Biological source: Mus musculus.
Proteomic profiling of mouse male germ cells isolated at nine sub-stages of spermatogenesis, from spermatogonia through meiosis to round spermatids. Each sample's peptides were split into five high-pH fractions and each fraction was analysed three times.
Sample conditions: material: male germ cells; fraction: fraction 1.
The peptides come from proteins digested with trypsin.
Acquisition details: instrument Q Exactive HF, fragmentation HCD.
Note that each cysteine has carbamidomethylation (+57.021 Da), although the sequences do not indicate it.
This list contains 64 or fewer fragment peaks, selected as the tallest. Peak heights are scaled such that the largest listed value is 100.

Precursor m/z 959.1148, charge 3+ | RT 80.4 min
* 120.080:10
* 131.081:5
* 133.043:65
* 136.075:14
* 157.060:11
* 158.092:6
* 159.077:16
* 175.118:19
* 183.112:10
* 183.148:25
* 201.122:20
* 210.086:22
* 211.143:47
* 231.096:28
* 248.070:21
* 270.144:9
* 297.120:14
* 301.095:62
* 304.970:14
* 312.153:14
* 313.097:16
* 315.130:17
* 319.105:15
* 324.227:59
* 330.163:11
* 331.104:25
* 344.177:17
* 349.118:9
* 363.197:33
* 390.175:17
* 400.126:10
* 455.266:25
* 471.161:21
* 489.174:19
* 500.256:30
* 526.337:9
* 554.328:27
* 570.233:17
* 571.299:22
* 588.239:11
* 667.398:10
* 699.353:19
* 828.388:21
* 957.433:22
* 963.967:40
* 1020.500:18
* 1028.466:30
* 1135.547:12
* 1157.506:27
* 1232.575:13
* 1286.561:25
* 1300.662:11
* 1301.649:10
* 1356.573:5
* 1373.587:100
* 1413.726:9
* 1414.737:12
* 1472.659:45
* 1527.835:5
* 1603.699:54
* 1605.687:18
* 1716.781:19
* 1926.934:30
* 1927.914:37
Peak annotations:
ion	m/z
y1	175.12
y3	363.20
y4	500.26
y5	571.30
y6	699.35
y7	828.39
y8	957.43
y9	1028.47
y10	1157.51
y11	1286.56
y12	1373.59
y13	1472.66
y14	1603.70
y15	1716.78
y17	1926.93
y17^2	963.97
y18^2	1020.50
y20^2	1135.55
b2	159.08
b3	319.11
y1-NH3	158.09
y12-NH3	1356.57
b3-H2O	301.10
b5-H2O	489.17
b6-H2O	588.24
a2	131.08
TV-H2O internal	183.11
LP-CO internal	183.15
TV internal	201.12
LP internal	211.14
TE internal	231.10
SC internal	248.07
VTE-H2O internal	312.15
LPL internal	324.23
VTE internal	330.16
CST-H2O internal	331.10
CST internal	349.12
PLLM internal	455.27
immonium C(cam)	133.04
Putative peptide: ASCSTVTELPLLMVSEEAEEQAHSTR
Posterior probability: 99%
Modified residues: only the fixed ones; Theoretical neutral mass: 2874.3375 Da; Mass error: -5.2 ppm; Matched intensity: 74%; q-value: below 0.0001; Protein: Kinesin-like protein KIF2C (Kif2c, Q922S8); Taxon: Mus musculus; Residues the ladder does not order: A1-S2, S4-V6, T7-E8, P10-L11, S24-T25